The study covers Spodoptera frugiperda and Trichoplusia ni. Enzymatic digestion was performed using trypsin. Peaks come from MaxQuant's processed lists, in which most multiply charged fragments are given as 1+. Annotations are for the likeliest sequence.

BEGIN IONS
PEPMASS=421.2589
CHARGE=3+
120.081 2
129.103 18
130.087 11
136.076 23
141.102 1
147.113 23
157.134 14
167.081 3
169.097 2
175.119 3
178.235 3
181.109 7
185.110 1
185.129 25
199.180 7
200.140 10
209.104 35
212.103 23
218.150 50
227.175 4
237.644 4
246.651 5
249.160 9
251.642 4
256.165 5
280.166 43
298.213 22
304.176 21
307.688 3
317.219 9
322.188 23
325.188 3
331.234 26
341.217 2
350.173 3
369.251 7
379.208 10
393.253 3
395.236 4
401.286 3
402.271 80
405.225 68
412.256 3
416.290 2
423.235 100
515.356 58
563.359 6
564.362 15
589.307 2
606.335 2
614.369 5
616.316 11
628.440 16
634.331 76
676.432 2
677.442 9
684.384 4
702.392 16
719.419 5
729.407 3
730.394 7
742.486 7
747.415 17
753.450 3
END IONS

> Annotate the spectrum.
- 423.235: b4
- 402.271: y4
- 634.331: b6
- 405.225: b4-H2O
- 515.356: y5
- 218.150: y2
- 209.104: b2
- 331.234: y3
- 185.129: AL internal
- 147.113: y1
- 322.188: b3
- 212.103: PN internal
- 298.213: ILA internal
- 304.176: b3-H2O
- 129.103: y1-H2O
- 747.415: b7
- 628.440: y6
- 157.134: AL-CO internal
- 616.316: b6-H2O
- 130.087: y1-NH3
- 200.140: y2-H2O
- 730.394: b7-NH3
- 742.486: y7
- 369.251: LALA internal
- 199.180: IL-CO internal
- 181.109: a2
- 256.165: ALA internal
- 719.419: a7
- 227.175: IL internal
- 251.642: b5-H2O++
- 729.407: b7-H2O
- 412.256: NILA internal
- 325.188: PNI internal
- 606.335: a6
- 341.217: NIL internal

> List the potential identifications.
HALTPNILALAK - 99%

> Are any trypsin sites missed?
It has none.

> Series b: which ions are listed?
b2, b3, b4, b6 and b7.

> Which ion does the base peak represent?
mz=423.235; ion=b4; description=the first 4 residues (HALT), charge 1+